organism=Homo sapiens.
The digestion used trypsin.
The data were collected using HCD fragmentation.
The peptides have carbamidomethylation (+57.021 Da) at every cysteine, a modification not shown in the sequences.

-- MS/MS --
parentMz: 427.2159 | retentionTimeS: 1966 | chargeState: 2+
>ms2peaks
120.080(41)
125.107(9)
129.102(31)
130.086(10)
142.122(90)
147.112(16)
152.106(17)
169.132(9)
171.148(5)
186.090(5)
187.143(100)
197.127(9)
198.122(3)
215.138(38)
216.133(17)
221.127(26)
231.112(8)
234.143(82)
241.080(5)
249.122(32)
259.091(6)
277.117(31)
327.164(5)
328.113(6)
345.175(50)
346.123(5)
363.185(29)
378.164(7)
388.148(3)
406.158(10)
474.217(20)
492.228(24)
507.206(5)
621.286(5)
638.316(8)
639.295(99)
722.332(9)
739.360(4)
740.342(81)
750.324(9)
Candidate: ITFQ[Deamidated]ESK (confidence 99%)
PTMs: deamidation on Q4
Monoisotopic mass: 852.4229 Da
Taxon: Homo sapiens
Observed mass: 852.417 Da
Order not shown by the fragments: none
Fragment assignments: 120.080: F immonium | 129.102: y1-H2O | 130.086: y1-NH3 | 147.112: y1 | 187.143: a2 | 197.127: b2-H2O | 215.138: b2 | 216.133: y2-H2O | 221.127: internal TF-CO | 231.112: internal TF-H2O | 234.143: y2 | 241.080: internal Q[Deamidated]E-H2O | 249.122: internal TF | 259.091: internal Q[Deamidated]E | 277.117: internal FQ[Deamidated] | 328.113: internal Q[Deamidated]ES-H2O | 345.175: y3-H2O | 346.123: internal Q[Deamidated]ES | 363.185: y3 | 378.164: internal TFQ[Deamidated] | 388.148: internal FQ[Deamidated]E-H2O | 406.158: internal FQ[Deamidated]E | 474.217: b4-NH3 | 492.228: y4 | 507.206: internal TFQ[Deamidated]E | 621.286: y5-H2O | 639.295: y5 | 722.332: y6-H2O | 740.342: y6